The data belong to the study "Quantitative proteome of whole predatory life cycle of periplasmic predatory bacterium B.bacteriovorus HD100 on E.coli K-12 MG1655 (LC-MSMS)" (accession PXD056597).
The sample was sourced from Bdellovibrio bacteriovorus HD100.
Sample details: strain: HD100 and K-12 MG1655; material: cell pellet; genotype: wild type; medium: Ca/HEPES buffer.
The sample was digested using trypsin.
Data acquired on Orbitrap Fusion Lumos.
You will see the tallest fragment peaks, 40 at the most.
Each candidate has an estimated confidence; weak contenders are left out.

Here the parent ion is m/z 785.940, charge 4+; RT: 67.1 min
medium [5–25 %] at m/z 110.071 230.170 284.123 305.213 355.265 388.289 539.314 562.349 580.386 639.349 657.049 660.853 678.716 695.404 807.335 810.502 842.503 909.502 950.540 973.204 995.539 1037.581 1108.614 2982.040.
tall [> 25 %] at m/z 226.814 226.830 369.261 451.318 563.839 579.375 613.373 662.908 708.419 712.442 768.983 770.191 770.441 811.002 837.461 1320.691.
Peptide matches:
  [TMTpro]-K[TMTpro]PYEVVVLM[Oxidation]HPDASLEEQK[TMTpro] [high, 99%]
Mods: a TMTpro tag on the N-terminus, a TMTpro tag on K1, oxidation on M9 and a TMTpro tag on K19 | Formula: C123[13C]21H233N27[15N]6O41S | Protein match: Small ribosomal subunit protein bS6 (rpsF, Q6MRP3) | Organism: Bdellovibrio bacteriovorus | Order not fixed by the main ion series: P2-E4, P11-D12
Fragment assignments: Imm-H at 110.071, int PDA at 284.123, cleaved tag at 305.213, b1^2 at 369.261, y1 at 451.318, y2-NH3 at 562.349, b4^2 at 563.839, y2 at 579.375, b5^2 at 613.373, y9^2 at 660.853, b6^2 at 662.908, y3 at 708.419, b7^2 at 712.442, b8^2 at 768.983, y4 at 837.461, b9^2 at 842.503, y5 at 950.540, y6 at 1037.581, y7 at 1108.614, y9 at 1320.691